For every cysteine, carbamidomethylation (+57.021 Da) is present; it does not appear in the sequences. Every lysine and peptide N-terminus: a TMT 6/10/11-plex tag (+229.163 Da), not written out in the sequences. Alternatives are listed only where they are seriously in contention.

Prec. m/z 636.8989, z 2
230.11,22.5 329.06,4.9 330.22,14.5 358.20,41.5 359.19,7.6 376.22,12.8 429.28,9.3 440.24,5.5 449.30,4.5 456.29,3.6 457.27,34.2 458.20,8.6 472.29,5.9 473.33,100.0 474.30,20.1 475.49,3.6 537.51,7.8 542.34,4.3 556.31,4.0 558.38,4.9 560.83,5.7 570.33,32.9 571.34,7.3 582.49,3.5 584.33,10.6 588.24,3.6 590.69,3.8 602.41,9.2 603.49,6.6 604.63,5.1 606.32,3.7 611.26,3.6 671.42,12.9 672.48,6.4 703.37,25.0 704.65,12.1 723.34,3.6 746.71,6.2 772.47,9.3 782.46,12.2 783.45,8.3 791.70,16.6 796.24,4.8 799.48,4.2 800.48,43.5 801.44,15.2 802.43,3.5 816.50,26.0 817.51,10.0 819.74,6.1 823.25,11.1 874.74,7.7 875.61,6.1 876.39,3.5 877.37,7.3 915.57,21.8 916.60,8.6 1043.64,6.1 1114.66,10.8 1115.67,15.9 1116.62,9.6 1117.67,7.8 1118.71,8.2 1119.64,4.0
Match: QVLTEPK
Chance of being right: 99%
Chemical formula: C52[13C]8H103N11[15N]2O16
Calculated mass: 1271.7855 Da
Error: -1.8 ppm
Cleavages seen: 6 of 6
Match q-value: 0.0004
Protein's organism: Pelagomonas calceolata
Neutral mass: 1271.783 Da
Matched peaks: y1+ (376.22), y2+ (473.33), y3+ (602.41), y4+ (703.37), y5+ (816.50), y6+ (915.57), b1+ (358.20), b2+ (457.27), b3+ (570.33), b4+ (671.42), b5+ (800.48), y2-NH3+ (456.29), y3-H2O+ (584.33), y5-NH3+ (799.48), b2-NH3+ (440.24), b5-H2O+ (782.46), a1+ (330.22), a2+ (429.28), a3+ (542.34), a5+ (772.47), b2+ M+1 (458.20), y2+ M+1 (474.30), b3+ M+1 (571.34), b4+ M+1 (672.48), b5+ M+1 (801.44), y5+ M+1 (817.51), y6+ M+1 (916.60)

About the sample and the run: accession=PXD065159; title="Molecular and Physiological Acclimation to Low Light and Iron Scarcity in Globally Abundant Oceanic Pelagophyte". This sample is of Pelagomonas calceolata origin. Conditions of this sample: strain: CCMP1756; material: cells; medium: Aquil synthetic seawater; mixed conditions: iron replete, deplete and resupply at high and low light, day and night, plus pooled reference; fraction: 9. Digested with trypsin. Which instrument and fragmentation? LTQ Orbitrap Velos and CID. The fragment scans are low resolution (about ±0.5 m/z).